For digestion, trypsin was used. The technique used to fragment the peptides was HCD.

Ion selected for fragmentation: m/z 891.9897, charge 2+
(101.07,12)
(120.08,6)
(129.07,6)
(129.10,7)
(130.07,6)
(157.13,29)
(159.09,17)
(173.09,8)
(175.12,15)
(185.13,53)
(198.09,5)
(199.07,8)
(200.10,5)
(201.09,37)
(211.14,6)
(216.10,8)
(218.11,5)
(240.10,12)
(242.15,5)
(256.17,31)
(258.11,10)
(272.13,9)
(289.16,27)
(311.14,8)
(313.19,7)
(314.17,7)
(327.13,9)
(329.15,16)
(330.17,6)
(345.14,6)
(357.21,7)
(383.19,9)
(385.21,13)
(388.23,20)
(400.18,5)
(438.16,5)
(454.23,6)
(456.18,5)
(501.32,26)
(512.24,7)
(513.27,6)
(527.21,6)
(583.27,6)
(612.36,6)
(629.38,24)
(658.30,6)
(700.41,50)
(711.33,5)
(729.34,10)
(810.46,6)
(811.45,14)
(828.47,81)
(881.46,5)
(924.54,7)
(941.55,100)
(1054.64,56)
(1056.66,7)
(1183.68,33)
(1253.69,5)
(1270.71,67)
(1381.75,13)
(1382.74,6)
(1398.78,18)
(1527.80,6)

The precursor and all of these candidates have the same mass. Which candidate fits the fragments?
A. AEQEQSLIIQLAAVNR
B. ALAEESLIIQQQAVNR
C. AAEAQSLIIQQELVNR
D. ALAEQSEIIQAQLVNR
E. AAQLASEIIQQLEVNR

ALAEQSEIIQAQLVNR, choice D.

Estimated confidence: confident
Ions assigned:
* 175.12 = y1 +R
* 289.16 = y2 +N
* 388.23 = y3 +V
* 501.32 = y4 +L
* 629.38 = y5 +Q
* 700.41 = y6 +A
* 828.47 = y7 +Q
* 941.55 = y8 +I
* 1054.64 = y9 +I
* 1183.68 = y10 +E
* 1270.71 = y11 +S
* 1398.78 = y12 +Q
* 1527.80 = y13 +E
* 185.13 = b2 +AL
* 256.17 = b3 +A
* 385.21 = b4 +E
* 513.27 = b5 +Q
* 729.34 = b7 +SE
* 272.13 = y2-17
* 811.45 = y7-17
* 1253.69 = y11-17
* 1381.75 = y12-17
* 583.27 = b6-17
* 711.33 = b7-18
* 157.13 = a2
* 357.21 = a4
* 173.09 = internal-AE-28
* 198.09 = internal-QS-18
* 200.10 = internal-QA
* 201.09 = internal-AE
* 216.10 = internal-QS
* 240.10 = internal-EQ-18
* 242.15 = internal-IQ
* 258.11 = internal-EQ
* 311.14 = internal-AEQ-18
* 313.19 = internal-IQA
* 314.17 = internal-LAE
* 327.13 = internal-EQS-18
* 329.15 = internal-AEQ
* 345.14 = internal-EQS
* 101.07 = immonium Q